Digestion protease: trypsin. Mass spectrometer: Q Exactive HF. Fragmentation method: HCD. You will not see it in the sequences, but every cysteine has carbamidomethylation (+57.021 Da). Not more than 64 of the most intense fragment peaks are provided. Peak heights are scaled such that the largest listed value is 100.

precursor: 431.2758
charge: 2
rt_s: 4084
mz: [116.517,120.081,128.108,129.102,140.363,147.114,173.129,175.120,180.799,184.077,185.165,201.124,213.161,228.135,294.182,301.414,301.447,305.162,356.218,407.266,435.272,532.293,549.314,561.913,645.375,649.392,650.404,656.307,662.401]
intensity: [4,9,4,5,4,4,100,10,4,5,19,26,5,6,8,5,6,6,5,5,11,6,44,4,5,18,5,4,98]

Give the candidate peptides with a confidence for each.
{"VILELFK": "95%"}

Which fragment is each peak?
  147.114 y1
  294.182 y2
  407.266 y3
  649.392 y5
  213.161 b2
  129.102 y1-H2O
  185.165 a2
  120.081 immonium F

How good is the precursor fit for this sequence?
Theoretical m/z 431.2758; mass error -0.1 ppm.